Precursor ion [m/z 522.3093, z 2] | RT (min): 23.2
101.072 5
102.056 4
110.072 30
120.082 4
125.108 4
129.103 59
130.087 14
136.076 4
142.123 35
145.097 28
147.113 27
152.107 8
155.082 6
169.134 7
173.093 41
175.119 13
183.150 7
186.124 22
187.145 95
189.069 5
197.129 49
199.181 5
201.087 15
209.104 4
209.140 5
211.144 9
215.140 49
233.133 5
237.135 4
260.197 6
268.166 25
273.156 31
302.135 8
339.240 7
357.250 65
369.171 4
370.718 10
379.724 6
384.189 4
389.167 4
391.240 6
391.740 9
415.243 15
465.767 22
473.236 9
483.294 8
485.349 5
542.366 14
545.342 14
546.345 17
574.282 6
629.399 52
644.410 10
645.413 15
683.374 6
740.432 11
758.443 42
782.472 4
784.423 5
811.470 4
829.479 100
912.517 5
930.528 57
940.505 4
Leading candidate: ITAESGKPLK - high
Modified residues: none | Molecular formula: C46H82N12O15 | Precursor error: +1.7 ppm | Protein match: Succinate-semialdehyde dehydrogenase, mitochondrial (ALDH5A1, P51649) | Location: 142-151 | Measured neutral mass: 1042.604 Da | Residues whose order the peaks leave open: none
Ion assignments:
147.113,y1
260.197,y2
357.250,y3
485.349,y4
542.366,y5
629.399,y6
758.443,y7
379.724,y7^2+
829.479,y8
415.243,y8^2+
930.528,y9
465.767,y9^2+
215.140,b2
784.423,b8
129.103,y1-H2O
130.087,y1-NH3
339.240,y3-H2O
740.432,y7-H2O
370.718,y7-H2O^2+
811.470,y8-H2O
912.517,y9-H2O
197.129,b2-H2O
268.166,b3-H2O
187.145,a2
145.097,internal TA-CO
155.082,internal TA-H2O
173.093,internal TA
183.150,internal PL-CO
186.124,internal GK
201.087,internal AE
211.144,internal PL
273.156,internal SGK
302.135,internal TAE
389.167,internal TAES
102.056,immonium E

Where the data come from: This one is from Homo sapiens. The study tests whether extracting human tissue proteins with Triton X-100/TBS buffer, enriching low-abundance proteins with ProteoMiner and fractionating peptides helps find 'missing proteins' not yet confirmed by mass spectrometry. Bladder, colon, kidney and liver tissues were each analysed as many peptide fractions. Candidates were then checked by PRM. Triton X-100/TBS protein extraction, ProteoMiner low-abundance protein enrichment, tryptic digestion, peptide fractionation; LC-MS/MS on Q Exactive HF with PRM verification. Experimental condition: material: liver tissue; method: LC-MS/MS, Q Exactive HF. Fragmentation method: HCD.